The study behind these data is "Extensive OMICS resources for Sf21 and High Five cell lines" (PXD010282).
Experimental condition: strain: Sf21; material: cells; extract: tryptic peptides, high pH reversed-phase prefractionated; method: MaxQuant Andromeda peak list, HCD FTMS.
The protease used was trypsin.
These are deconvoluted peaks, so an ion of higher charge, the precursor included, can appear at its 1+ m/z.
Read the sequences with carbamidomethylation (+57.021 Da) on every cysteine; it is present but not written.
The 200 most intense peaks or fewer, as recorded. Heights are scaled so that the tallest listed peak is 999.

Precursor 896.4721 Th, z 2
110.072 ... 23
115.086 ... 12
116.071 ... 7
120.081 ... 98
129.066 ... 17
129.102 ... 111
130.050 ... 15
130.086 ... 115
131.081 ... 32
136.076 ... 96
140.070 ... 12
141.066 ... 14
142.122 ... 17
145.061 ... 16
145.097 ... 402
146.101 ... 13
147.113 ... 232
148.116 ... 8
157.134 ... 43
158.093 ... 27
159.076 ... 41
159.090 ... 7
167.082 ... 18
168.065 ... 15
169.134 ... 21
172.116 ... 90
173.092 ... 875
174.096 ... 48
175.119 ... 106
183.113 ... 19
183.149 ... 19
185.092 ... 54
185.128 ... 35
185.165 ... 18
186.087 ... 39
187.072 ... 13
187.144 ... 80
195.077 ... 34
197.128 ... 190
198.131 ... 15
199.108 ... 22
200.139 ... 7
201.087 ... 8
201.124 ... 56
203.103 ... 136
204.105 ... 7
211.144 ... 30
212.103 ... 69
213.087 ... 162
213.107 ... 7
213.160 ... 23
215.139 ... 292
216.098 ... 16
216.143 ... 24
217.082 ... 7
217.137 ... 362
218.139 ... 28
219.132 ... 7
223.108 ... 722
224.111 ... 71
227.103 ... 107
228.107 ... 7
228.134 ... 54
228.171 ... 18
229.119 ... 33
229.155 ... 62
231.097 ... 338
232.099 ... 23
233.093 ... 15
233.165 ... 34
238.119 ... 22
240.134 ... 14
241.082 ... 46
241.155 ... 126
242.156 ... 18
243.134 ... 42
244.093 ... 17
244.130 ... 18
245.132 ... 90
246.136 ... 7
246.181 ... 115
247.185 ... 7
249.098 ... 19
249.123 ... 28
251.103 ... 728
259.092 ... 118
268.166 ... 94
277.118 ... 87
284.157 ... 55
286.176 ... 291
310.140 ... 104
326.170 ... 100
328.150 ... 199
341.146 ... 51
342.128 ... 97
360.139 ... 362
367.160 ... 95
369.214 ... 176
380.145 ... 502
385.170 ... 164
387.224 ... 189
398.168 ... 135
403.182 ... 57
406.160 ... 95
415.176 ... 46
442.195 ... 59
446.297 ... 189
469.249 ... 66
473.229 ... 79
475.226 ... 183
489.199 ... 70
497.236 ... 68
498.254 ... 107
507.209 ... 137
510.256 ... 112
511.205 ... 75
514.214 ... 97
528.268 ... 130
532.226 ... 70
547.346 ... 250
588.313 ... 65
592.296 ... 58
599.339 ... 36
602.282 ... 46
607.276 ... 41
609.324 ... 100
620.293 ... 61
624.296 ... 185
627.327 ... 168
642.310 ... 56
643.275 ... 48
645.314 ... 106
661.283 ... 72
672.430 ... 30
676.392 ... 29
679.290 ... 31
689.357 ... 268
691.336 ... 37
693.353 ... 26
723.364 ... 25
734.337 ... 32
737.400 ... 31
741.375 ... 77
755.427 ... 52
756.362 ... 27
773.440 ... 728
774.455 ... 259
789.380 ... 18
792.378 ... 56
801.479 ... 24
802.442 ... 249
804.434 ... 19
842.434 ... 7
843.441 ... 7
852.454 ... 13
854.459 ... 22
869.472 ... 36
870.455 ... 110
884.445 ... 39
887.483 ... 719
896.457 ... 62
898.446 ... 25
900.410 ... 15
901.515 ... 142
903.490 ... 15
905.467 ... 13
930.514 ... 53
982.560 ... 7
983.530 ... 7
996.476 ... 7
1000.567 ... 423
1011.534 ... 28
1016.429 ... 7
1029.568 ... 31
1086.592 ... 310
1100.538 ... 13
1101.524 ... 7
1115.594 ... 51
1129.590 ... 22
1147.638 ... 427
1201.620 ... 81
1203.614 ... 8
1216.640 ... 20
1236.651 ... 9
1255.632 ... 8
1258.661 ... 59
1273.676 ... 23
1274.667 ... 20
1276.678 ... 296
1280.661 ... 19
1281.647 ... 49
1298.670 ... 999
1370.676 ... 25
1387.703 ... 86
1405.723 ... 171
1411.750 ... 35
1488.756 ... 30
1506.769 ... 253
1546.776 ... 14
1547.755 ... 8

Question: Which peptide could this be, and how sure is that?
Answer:
#1 TAITEEFINPETSLVK (0.99)

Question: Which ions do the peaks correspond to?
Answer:
120.081: Imm-F
129.102: y1-H2O
130.086: y1-NH3
145.097: a2
146.101: a2 13C
147.113: y1
148.116: y1 13C
173.092: b2
174.096: b2 13C
228.171: y2-H2O
229.155: y2-NH3
246.181: y2
247.185: y2 13C
268.166: b3-H2O
286.176: b3
310.140: int. PET-H2O
328.150: int. PET
341.146: int. NPE
342.128: int. TEE-H2O
360.139: int. TEE
369.214: b4-H2O
387.224: b4
406.160: int. EEF
442.195: int. NPET
446.297: y4
498.254: b5-H2O
507.209: int. TEEF
528.268: int. PETSL
547.346: y5
645.314: b6
676.392: y6
755.427: y7-H2O
773.440: y7
792.378: b7
869.472: y8-H2O
870.455: y8-NH3
887.483: y8
905.467: b8
982.560: y9-H2O
1000.567: y9
1147.638: y10
1258.661: y11-H2O
1276.678: y11
1387.703: y12-H2O
1405.723: y12
1488.756: y13-H2O
1506.769: y13
1546.776: b14

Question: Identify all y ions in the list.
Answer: y1, y2, y4, y5, y6, y7, y8, y9, y10, y11, y12 and y13.

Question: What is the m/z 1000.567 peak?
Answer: The ion y9 accounts for m/z 1000.567: the last 9 residues (INPETSLVK), charge 1+.

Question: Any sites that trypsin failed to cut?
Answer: There are none.